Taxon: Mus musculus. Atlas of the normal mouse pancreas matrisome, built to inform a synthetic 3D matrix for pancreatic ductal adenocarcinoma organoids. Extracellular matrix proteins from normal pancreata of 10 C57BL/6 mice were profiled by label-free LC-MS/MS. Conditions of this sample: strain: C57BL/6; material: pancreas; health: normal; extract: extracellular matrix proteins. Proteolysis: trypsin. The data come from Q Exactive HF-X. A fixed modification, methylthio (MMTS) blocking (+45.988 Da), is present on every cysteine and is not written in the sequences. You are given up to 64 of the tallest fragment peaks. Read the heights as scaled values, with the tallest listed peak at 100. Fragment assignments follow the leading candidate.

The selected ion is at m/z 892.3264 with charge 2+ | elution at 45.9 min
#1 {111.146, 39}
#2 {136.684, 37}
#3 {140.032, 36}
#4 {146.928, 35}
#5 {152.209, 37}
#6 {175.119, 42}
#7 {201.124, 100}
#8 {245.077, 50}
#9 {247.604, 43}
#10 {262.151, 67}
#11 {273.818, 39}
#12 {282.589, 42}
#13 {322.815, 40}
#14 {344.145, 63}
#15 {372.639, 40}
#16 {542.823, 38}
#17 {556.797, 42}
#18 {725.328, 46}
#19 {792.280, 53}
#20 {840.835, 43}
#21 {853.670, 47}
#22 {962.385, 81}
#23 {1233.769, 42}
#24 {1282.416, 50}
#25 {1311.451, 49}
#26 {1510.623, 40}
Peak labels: y1 +R at 175.119, y2 +S at 262.151, y6 at 792.280, y8 +GL at 962.385, y11 +CAE at 1311.451, b3 +DLD at 344.145, a2 at 201.124
Peptide matches:
1. DLDECAEGLHDCESR: 90%
PTMs: only the fixed ones | Elemental formula: C67H106N20O29S4 | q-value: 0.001 | Protein match: Fibrillin-2 (Fbn2, Q61555) | Species: Mus musculus | Order not fixed by the main ion series: D1-D3, C5-E7, G8-L9, H10-E13